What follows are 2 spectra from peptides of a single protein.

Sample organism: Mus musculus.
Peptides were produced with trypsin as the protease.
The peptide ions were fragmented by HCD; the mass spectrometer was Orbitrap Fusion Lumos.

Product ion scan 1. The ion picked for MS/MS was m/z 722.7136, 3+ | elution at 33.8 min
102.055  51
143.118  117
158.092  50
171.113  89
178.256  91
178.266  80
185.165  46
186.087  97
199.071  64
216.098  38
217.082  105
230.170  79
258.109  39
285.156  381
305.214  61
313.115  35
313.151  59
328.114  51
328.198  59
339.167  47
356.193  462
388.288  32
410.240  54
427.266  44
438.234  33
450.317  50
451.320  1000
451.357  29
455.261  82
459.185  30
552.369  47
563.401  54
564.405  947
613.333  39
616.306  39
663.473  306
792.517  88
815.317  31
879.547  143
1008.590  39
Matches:
#1 AVNAVGTSENSQESEVIK[TMTpro]: secure
Ions assigned: y1+ (451.320); y2+ (564.405); y3+ (663.473); y4+ (792.517); y5+ (879.547); y6+ (1008.590); b2+ (171.113); b3+ (285.156); b4+ (356.193); b5+ (455.261); b7+ (613.333); b4-NH3+ (339.167); b5-NH3+ (438.234); a2+ (143.118); a4+ (328.198); a5+ (427.266); int NA-CO (158.092); int NA (186.087); int SE-H2O (199.071); int SQ (216.098); int SE (217.082); int QE (258.109); int ENSQ (459.185); Imm-E (102.055); whole tag (305.214)

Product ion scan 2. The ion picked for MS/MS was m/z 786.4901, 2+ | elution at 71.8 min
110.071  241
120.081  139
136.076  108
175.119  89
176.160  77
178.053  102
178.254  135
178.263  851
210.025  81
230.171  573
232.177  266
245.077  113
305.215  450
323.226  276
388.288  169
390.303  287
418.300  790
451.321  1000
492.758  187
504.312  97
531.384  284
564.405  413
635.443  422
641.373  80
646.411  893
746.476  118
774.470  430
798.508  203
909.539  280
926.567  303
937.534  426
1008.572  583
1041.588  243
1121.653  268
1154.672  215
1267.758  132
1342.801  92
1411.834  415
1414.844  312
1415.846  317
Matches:
#1 [TMTpro]-LLDQYALK[TMTpro]: secure
Ions assigned: y1+ (451.321); y2+ (564.405); y3+ (635.443); y4+ (798.508); y5+ (926.567); y6+ (1041.588); y7+ (1154.672); b1+ (418.300); b2+ (531.384); b3+ (646.411); b4+ (774.470); b5+ (937.534); b6+ (1008.572); b7+ (1121.653); y5-NH3+ (909.539); a1+ (390.303); a4+ (746.476); Imm-Y (136.076); whole tag (305.215)

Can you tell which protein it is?
Myomesin 2 (Myom2, Q14BI5).

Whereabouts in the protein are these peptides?
LLDQYALK (28-35), AVNAVGTSENSQESEVIK (686-703).

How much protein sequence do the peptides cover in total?
26 of 1463 amino acid residues (2%).